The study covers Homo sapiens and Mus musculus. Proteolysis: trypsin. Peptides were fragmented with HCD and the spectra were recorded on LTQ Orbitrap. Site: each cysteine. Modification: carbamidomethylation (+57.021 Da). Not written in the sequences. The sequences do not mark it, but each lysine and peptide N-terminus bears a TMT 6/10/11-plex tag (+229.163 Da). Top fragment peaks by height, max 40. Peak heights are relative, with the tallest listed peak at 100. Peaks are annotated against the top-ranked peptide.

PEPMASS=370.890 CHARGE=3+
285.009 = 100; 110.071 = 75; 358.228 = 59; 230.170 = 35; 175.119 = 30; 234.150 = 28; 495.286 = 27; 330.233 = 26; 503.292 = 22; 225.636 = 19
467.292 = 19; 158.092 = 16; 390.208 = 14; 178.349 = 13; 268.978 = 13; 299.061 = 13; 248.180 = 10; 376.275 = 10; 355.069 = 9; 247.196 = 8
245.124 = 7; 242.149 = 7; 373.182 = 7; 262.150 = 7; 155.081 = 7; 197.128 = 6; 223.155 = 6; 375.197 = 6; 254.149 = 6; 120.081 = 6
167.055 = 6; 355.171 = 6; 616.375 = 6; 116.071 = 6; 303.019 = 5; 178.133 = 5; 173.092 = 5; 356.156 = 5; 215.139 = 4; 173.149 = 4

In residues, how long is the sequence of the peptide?
7 residues long.

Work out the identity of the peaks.
H immonium = 110.071 | b1 = 358.228 | tag ion = 230.170 | y1 = 175.119 | b2 = 495.286 | a1 = 330.233 | y4 = 503.292 | a2 = 467.292 | y1-NH3 = 158.092 | y3 = 390.208 | y2-NH3 = 245.124 | internal LQ = 242.149 | y3-NH3 = 373.182 | y2 = 262.150 | y5 = 616.375

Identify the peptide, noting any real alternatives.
{"QHLLQSR": "99%"}

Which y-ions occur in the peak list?
y1, y2, y3, y4 and y5.

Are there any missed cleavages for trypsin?
No.

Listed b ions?
b1 and b2.

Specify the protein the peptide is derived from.
tRNA (32-2'-O)-methyltransferase regulator THADA (THADA, Q6YHU6, Homo sapiens), residues 1098 to 1104 (shared; other genes: 1).